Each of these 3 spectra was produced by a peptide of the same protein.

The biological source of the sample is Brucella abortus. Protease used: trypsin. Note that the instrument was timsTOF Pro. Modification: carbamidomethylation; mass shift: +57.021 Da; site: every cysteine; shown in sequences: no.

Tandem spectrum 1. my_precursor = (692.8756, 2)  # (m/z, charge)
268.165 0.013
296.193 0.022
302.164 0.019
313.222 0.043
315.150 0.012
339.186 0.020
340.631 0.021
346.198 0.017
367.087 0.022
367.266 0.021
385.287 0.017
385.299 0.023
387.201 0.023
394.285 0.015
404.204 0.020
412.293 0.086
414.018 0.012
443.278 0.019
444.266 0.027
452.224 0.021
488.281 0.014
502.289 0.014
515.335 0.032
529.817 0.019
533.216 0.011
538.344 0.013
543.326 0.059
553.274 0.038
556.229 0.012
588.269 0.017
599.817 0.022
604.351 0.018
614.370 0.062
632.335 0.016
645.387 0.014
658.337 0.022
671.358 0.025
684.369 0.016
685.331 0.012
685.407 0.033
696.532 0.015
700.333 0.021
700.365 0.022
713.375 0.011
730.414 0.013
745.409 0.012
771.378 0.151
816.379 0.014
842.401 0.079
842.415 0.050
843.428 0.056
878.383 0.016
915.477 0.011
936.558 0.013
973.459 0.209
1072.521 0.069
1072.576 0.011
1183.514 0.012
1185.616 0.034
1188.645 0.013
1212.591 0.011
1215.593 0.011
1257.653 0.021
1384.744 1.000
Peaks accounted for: {"b3-NH3": 296.193, "b3": 313.222, "b4-H2O": 394.285, "b4": 412.293, "y3": 452.224, "a5": 515.335, "b5": 543.326, "y4": 553.274, "b6": 614.370, "p-NH3++": 684.369, "b7": 685.407, "y5": 700.333, "y6": 771.378, "y7": 842.415, "y8": 973.459, "y9": 1072.521, "y10": 1185.616, "p": 1384.744}
Call: KALVMAAFTNYR
ID confidence: confident

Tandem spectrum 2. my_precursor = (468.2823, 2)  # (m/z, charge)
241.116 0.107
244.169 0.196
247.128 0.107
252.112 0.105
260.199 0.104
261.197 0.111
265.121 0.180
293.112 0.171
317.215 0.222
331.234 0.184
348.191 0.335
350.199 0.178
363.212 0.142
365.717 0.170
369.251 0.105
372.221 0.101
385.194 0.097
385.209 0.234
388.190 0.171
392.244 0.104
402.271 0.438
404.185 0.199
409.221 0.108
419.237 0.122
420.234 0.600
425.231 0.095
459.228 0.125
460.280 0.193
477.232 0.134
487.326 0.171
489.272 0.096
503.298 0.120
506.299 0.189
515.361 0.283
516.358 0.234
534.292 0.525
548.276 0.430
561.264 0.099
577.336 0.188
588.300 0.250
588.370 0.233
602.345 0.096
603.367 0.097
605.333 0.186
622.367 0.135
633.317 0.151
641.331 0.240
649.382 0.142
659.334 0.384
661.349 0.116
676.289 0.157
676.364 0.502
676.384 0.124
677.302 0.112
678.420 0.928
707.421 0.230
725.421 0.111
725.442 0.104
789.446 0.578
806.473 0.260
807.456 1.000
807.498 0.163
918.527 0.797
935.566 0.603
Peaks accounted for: {"b2-NH3": 241.116, "y2": 260.199, "y3": 331.234, "internal-YLA": 348.191, "internal-LAAI": 369.251, "y4": 402.271, "b3-NH3": 404.185, "internal-EYLA": 477.232, "a4": 506.299, "y5": 515.361, "b4": 534.292, "a5": 577.336, "b5-NH3": 588.300, "b5": 605.333, "b6-NH3": 659.334, "b6": 676.364, "y6": 678.420, "b7": 789.446, "y7": 807.456}
Call: KEYLAAIK
ID confidence: confident

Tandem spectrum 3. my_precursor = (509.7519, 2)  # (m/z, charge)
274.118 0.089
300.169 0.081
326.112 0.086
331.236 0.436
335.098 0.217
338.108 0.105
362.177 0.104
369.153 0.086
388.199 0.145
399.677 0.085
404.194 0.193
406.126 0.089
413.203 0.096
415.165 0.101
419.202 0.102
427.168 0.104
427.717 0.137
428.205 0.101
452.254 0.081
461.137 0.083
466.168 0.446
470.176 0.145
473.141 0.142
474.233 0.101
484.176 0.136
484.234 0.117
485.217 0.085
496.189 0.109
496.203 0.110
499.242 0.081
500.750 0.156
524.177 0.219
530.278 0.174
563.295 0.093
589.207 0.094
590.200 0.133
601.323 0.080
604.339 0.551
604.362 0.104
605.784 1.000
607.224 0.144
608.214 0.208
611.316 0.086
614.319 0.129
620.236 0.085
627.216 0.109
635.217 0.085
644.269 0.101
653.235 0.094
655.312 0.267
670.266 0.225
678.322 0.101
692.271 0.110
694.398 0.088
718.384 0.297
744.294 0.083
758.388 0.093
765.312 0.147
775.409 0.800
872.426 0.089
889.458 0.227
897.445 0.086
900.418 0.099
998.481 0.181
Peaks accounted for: {"y3": 331.236, "b4": 415.165, "b5-H2O": 484.176, "p-H2O++": 500.750, "y5": 604.339, "b6-H2O": 670.266, "y6": 718.384, "y7-NH3": 758.388, "y7": 775.409, "y8-NH3": 872.426, "y8": 889.458}
Call: ENGNSWLAK
ID confidence: confident

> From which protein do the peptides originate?
Outer membrane protein assembly factor BamD (comL, Q57C87).

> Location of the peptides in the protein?
KALVMAAFTNYR (85-96), KEYLAAIK (194-201), ENGNSWLAK (269-277).

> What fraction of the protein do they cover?
Covered residues: 29/287 (10%).